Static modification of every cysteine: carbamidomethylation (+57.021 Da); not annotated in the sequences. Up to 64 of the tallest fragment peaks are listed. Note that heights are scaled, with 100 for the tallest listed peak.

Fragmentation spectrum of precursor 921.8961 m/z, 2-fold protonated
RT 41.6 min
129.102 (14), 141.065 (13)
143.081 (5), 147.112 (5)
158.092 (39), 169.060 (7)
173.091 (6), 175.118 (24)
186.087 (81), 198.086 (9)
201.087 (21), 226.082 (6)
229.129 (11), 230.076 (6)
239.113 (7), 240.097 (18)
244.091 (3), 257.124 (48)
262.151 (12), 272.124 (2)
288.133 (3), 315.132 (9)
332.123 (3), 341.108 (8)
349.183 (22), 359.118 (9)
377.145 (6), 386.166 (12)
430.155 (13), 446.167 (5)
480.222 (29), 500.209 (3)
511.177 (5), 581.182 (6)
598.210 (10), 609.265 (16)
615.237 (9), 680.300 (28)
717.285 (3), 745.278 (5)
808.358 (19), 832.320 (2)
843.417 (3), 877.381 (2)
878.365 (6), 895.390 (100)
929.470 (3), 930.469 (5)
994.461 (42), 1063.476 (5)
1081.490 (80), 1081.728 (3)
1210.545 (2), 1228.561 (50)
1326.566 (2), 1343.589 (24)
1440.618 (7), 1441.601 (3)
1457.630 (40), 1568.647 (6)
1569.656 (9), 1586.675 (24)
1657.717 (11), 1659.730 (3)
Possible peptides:
#1 NAAENDFSVSQAEMSSR: almost certain
Modifications: none | Elemental formula: C73H115N23O31S | Theoretical neutral mass: 1841.7850 Da | Precursor mass error: -4.0 ppm | Residues whose order the peaks leave open: N1-A2
Explained peaks: 895.390 is y8, 186.087 is b2, 1081.490 is y10, 1228.561 is y11, 257.124 is b3, 994.461 is y9, 1457.630 is y13, 158.092 is a2, 480.222 is y4, 680.300 is y6, 1343.589 is y12, 1586.675 is y14, 175.118 is y1, 349.183 is y3, 201.087 is internal AE, 808.358 is y7, 240.097 is b3-NH3, 609.265 is y5, 430.155 is internal AEND, 386.166 is b4, 262.151 is y2, 1657.717 is y15, 229.129 is a3, 598.210 is b6-NH3, 359.118 is internal END, 1569.656 is y14-NH3, 315.132 is internal AEN, 615.237 is b6, 341.108 is internal END-H2O, 169.060 is b2-NH3, 1440.618 is y13-NH3, 239.113 is b3-H2O, 226.082 is internal EN-H2O, 230.076 is internal ND, 377.145 is internal NDF, 1568.647 is y14-H2O, 173.091 is internal AE-CO, 878.365 is y8-NH3, 745.278 is b7-NH3, 1063.476 is y10-H2O, 143.081 is internal AA, 244.091 is internal EN, 500.209 is b5, 272.124 is internal AAE, 877.381 is y8-H2O, 1326.566 is y12-NH3, 1210.545 is y11-H2O

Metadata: Organism of origin: Homo sapiens. The method of fragmentation was HCD.